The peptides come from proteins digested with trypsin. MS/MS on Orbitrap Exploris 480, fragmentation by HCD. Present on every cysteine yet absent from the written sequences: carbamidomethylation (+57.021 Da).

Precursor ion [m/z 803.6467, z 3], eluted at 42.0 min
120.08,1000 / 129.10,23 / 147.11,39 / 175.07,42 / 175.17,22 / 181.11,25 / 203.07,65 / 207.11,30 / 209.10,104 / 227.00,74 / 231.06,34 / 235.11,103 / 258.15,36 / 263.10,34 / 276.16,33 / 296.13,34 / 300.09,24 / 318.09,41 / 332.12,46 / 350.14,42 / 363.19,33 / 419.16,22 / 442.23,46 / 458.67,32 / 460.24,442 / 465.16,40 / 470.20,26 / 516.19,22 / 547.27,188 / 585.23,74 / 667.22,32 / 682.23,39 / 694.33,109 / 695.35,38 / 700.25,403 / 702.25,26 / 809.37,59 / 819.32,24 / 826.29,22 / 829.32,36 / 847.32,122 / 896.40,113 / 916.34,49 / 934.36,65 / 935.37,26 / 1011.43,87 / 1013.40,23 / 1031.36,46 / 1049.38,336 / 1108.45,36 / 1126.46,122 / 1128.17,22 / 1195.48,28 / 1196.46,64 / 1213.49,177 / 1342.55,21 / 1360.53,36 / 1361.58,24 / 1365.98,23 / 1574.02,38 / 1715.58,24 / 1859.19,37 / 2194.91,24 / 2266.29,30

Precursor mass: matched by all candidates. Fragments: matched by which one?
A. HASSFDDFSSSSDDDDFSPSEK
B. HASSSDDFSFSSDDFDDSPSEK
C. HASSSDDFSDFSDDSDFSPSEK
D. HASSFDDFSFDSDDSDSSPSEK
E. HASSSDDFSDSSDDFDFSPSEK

C. Matching b and y ions: 10 for A, 12 for B, 22 for C, 7 for D and 17 for E.

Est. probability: 99%
Labelled peaks: 120.08 [F immonium], 129.10 [y1-H2O], 147.11 [y1], 175.07 [int SS], 181.11 [a2], 203.07 [int SD], 207.11 [int FS-CO], 209.10 [b2], 231.06 [int DD], 235.11 [int FS], 258.15 [y2-H2O], 263.10 [int DF], 276.16 [y2], 296.13 [b3], 318.09 [int SDD], 332.12 [int DFS-H2O], 350.14 [int DFS], 363.19 [y3], 442.23 [y4-H2O], 458.67 [b9-H2O^2+], 460.24 [y4], 465.16 [int SDDF], 470.20 [b5], 516.19 [b10-H2O^2+], 547.27 [y5], 585.23 [b6], 682.23 [b7-H2O], 694.33 [y6], 700.25 [b7], 809.37 [y7], 819.32 [a8], 829.32 [b8-H2O], 847.32 [b8], 896.40 [y8], 916.34 [b9-H2O], 934.36 [b9], 1011.43 [y9], 1031.36 [b10-H2O], 1049.38 [b10], 1108.45 [y10-H2O], 1126.46 [y10], 1195.48 [y11-H2O], 1196.46 [b11], 1213.49 [y11], 1342.55 [y12-H2O], 1360.53 [y12], 1715.58 [b16]